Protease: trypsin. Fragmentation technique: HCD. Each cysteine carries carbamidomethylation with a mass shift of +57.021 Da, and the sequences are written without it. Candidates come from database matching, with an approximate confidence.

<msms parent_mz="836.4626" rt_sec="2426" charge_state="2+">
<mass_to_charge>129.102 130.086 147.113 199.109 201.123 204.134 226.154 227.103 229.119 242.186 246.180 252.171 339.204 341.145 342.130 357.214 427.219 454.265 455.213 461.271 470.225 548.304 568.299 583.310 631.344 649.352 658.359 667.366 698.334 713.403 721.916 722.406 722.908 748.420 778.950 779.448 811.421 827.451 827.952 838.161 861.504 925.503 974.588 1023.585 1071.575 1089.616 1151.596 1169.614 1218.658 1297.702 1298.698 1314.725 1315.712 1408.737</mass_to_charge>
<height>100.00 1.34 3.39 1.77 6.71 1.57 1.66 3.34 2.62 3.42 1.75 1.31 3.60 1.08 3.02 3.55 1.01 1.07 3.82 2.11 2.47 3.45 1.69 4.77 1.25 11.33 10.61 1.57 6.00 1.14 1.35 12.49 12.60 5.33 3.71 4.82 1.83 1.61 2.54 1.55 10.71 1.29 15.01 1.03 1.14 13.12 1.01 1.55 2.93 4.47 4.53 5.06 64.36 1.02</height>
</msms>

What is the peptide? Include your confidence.
DLKPEN(+0.98)ILVTSGGTVK
Confidence: 0.99
Competing matches: none close

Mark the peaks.
129.10 = y1-H2O; 1315.71 = y13; 974.59 = y10; 1089.62 = y11; 722.91 = y14++ 13C; 722.41 = y14++; 649.35 = y7; 861.50 = y9; 658.36 = y13++; 201.12 = a2; 698.33 = b6; 748.42 = y8; 779.45 = y15++ 13C; 583.31 = b5; 1298.70 = y13-H2O 13C; 1297.70 = y13-H2O; 455.21 = int(PEN(+0.98)I); 778.95 = y15++; 339.20 = b3-H2O; 357.21 = b3; 548.30 = y6; 242.19 = int(LK); 147.11 = y1; 227.10 = int(PE); 342.13 = int(PEN(+0.98)); 1218.66 = y12; 229.12 = b2; 827.95 = precursor-NH3++; 470.23 = int(KPEN(+0.98)); 461.27 = y5; 811.42 = b7; 199.11 = int(PE-CO); 246.18 = y2; 568.30 = int(PEN(+0.98)IL); 226.15 = int(KP); 827.45 = precursor-H2O++; 667.37 = int(PEN(+0.98)ILV); 130.09 = y1-NH3; 631.34 = y7-H2O; 713.40 = y14-H2O++; 454.27 = b4; 1408.74 = b14-H2O

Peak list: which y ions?
y1, y2, y5, y6, y7, y8, y9, y10, y11, y12, y13, y14 and y15.

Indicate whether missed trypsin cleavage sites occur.
No, none.

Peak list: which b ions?
b2, b3, b4, b5, b6 and b7.